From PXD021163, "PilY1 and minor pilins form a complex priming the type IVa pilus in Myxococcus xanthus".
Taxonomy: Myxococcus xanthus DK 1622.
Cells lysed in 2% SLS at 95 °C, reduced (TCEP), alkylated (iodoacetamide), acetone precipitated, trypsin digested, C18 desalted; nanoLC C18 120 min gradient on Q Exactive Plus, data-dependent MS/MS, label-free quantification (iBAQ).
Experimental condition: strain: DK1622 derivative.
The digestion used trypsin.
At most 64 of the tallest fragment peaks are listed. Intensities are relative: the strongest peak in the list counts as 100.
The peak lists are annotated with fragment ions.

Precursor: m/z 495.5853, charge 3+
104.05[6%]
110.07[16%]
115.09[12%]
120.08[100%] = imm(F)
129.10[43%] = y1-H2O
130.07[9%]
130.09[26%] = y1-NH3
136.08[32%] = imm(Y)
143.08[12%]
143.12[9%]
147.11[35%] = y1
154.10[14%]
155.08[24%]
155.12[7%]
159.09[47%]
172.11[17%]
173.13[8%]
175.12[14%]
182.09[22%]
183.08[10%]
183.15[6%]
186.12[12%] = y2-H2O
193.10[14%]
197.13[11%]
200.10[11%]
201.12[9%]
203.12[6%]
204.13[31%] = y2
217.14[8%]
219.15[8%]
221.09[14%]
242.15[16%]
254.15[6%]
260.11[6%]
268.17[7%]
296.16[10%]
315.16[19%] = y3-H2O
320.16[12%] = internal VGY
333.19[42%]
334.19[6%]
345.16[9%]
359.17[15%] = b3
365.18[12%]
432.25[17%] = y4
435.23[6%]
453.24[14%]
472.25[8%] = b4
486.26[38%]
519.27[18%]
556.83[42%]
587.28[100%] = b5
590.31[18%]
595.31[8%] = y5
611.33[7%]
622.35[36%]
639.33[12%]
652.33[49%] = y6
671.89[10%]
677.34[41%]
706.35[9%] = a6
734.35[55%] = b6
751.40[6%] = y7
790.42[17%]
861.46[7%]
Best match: RSDLDFVGYVEGK [secure]
Modifications: none
Formula: C66H101N17O22
Mass error: +2.3 ppm
Explained intensity: 45%
Source protein: Phosphate acyltransferase (plsX, Q1D339)
Residues: 201-213
Organism: Myxococcus xanthus
Observed mass: 1483.734 Da
Residues the ladder does not order: R1-D3, V10-E11